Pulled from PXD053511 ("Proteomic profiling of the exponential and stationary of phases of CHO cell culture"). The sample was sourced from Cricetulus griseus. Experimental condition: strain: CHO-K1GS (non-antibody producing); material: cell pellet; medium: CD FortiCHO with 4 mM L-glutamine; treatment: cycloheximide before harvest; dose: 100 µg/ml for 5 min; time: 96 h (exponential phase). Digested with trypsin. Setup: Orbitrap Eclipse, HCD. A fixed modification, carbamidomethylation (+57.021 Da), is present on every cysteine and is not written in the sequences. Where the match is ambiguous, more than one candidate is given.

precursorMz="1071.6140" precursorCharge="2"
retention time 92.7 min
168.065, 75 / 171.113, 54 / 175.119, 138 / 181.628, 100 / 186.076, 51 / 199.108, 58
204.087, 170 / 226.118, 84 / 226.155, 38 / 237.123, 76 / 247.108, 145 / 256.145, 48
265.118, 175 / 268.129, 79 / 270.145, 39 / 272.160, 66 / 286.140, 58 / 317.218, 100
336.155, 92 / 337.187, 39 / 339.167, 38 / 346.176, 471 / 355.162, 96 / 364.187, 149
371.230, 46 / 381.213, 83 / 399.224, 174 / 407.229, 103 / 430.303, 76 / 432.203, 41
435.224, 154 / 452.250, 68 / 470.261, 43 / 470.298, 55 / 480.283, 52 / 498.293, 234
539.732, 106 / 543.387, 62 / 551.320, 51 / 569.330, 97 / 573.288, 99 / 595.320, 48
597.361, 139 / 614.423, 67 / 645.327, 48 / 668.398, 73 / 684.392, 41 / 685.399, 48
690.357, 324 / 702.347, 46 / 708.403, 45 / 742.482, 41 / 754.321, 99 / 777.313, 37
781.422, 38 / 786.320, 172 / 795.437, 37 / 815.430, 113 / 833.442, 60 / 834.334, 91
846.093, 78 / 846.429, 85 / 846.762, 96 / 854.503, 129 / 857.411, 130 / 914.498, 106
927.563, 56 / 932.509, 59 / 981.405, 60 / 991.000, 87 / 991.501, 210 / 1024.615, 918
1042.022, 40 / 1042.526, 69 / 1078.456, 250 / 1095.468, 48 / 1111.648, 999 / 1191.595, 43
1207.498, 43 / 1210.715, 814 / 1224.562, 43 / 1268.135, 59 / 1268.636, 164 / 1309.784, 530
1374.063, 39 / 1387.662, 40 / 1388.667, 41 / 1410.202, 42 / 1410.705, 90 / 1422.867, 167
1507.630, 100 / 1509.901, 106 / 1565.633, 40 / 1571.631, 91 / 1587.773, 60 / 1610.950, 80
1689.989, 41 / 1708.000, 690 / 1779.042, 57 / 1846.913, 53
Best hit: YTVAPTSLVVSPGQQALLGLK, probability 99%
Modified residues: none
Molecular formula: C98H164N24O29
Calculated mass: 2141.2096 Da
Error: +1.8 ppm
Intensity explained: 61%
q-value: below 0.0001
Peak annotations:
y3 317.218
y4 430.303
y5 543.387
y6 614.423
y7 742.482
y9 927.563
y10 1024.615
y11 1111.648
y12 1210.715
y13 1309.784
y14 1422.867
y15 1509.901
y16 1610.950
y17 1708.000
y17++ 854.503
y18 1779.042
b2 265.118
b3 364.187
b4 435.224
b8 833.442
b9 932.509
y17-H2O 1689.989
b2-H2O 247.108
b3-H2O 346.176
b7-H2O 702.347
b8-H2O 815.430
b9-H2O 914.498
a2 237.123
a4 407.229
int(VA) 171.113
int(PT) 199.108
int(PTS-H2O) 268.129
int(APT) 270.145
int(TVA) 272.160
int(PTS) 286.140
int(PTSL) 399.224
int(PTSLV) 498.293
int(PGQQAL) 595.320
int(PTSLVV) 597.361